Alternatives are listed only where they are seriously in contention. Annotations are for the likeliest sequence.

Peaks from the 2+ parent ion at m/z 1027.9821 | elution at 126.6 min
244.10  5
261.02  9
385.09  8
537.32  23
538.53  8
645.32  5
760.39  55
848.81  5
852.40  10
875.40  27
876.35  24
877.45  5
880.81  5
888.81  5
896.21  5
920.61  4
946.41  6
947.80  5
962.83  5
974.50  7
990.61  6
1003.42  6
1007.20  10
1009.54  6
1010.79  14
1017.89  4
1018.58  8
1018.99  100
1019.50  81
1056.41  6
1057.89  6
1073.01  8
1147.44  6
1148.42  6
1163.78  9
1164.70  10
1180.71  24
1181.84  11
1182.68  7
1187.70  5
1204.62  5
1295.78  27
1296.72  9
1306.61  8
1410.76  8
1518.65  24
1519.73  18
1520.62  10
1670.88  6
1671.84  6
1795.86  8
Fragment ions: 261.02 is y2 +NK, 537.32 is y4 +YI, 852.40 is y7 +LSD, 1180.71 is y10 +QSI, 1295.78 is y11 +D, 1410.76 is y12 +D, 1670.88 is y14 +ME, 385.09 is b3 +RLD, 645.32 is b5 +ME, 760.39 is b6 +D, 875.40 is b7 +D, 1003.42 is b8 +Q, 1518.65 is b13, 244.10 is y2-17, 1018.99 is parent-18^2+, 1181.84 is y10 isotope, 1296.72 is y11 isotope, 1519.73 is b13 isotope, 1671.84 is y14 isotope
Best hit: RLDMEDDQSILSDYINK (prob. 0.99)
Molecular formula: C86H139N23O33S
Mass error: -6.3 ppm
Backbone bonds with an ion: 8 of 16
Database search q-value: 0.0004
Source protein: Small ribosomal subunit protein bS1 (dsmv_1445, S7U1X6)
Organism: Desulfococcus multivorans
Observed mass: 2053.950 Da

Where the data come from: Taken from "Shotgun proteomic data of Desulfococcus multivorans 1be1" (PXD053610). The sample was sourced from Desulfococcus multivorans DSM 2059. The sample: strain: 1be1 (DSM 2059); material: cells; extract: whole-cell lysate, tryptic digest (soluble proteins, shotgun). The peptides result from digestion with trypsin. Run on Bruker Daltonics amaZon series. Expect fragment mass errors of up to 0.5 m/z.